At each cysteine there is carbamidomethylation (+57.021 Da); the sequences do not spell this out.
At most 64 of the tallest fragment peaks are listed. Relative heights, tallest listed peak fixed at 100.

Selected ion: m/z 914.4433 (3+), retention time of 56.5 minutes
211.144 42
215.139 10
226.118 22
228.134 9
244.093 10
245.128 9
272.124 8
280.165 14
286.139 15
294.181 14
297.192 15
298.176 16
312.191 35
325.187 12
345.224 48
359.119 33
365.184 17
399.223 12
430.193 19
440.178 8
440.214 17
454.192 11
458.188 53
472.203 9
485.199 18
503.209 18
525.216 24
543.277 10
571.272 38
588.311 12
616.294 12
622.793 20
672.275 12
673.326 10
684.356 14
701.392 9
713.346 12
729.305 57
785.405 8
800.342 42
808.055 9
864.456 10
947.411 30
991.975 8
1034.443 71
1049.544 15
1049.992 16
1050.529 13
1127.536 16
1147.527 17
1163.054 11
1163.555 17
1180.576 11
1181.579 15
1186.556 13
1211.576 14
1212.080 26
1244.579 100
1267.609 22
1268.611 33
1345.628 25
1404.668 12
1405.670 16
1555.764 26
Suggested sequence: GDADVIITGGSEAPITPLSFAGFCSMK
Reliability: confident, 99%
Alternatives: none found
PTMs: only the fixed ones
Formula: C120H189N29O40S2
Theoretical neutral mass: 2740.3088 Da
Bond coverage: 16 of 26
Source protein: 3-oxoacyl-[acyl-carrier-protein] synthase 2 (Cthe_0932, A3DDY7)
Fragment assignments:
211.144: internal-PI
215.139: internal-IT
244.093: b3
280.165: internal-PLS-18
286.139: internal-ADV
294.181: internal-PIT-18
298.176: internal-PLS
312.191: internal-PIT
359.119: b4
365.184: y3
399.223: internal-ADVI
430.193: a5
440.178: b5-18
458.188: b5
525.216: y4
543.277: a6
571.272: b6
622.793: y11^2+
684.356: b7
729.305: y6
785.405: b8
800.342: y7
947.411: y8
1034.443: y9
1147.527: y10
1186.556: b13
1244.579: y11
1345.628: y12
1555.764: y14

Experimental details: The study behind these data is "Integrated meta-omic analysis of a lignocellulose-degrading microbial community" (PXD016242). Sample details: organism: SEM1b microbial consortium (Ruminiclostridium thermocellum, Coprothermobacter proteolyticus, Methanothermobacter thermautotrophicus and others); material: cells from culture; medium: spruce cellulose medium; time: 13 h. The digesting enzyme was trypsin. Peptides were fragmented with HCD and the spectra were recorded on Q Exactive.